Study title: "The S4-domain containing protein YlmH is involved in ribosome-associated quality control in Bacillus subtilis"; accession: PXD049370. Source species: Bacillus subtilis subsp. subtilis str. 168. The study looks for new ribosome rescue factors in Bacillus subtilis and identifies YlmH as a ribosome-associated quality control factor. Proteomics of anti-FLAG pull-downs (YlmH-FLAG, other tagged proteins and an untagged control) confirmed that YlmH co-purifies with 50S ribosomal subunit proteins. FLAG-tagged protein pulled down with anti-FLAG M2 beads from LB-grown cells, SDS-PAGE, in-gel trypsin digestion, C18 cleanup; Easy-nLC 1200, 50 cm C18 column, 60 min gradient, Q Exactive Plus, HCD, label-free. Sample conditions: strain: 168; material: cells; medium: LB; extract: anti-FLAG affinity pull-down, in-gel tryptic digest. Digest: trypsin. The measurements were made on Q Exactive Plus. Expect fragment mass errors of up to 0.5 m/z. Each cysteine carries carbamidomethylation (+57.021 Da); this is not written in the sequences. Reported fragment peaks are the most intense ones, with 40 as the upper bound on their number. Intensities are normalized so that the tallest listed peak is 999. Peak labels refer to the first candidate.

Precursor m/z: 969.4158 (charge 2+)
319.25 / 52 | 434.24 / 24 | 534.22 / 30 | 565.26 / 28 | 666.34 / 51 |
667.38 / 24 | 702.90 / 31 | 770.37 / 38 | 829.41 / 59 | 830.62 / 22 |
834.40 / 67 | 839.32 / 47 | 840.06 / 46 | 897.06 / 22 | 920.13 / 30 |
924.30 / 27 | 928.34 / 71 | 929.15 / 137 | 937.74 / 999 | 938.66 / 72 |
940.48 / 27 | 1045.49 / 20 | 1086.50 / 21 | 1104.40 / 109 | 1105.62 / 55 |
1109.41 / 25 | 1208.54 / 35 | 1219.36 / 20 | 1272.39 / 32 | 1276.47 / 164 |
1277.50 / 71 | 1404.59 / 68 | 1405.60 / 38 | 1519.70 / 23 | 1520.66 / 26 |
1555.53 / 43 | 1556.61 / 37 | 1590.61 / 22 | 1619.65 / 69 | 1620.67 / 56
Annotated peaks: y3 +GDK 319.25, y4 +D 434.24, y5 +M 565.26, y6 +T 666.34, y7 +Y 829.41, y9 +FQ 1104.40, y10 +D 1219.36, y11 +G 1276.47, y12 +K 1404.59, y12++ 702.90, y13 +D 1519.70, y14 +A 1590.61, b5 534.22, b8 +KGD 834.40, b10 +FQ 1109.41, b11 +Y 1272.39, b14 +TMD 1619.65, y8-NH3 940.48, y9-H2O 1086.50, y6 iso1 667.38, y11 iso1 1277.50, y12 iso1 1405.60, y13 iso1 1520.66, b14 iso1 1620.67
Suggested sequence: M(ox)LSADKGDFQYTMDGDK (prob. 99%)
Modifications: oxidation on M1
Molecular formula: C81H124N20O31S2
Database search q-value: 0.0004
Organism: Bacillus subtilis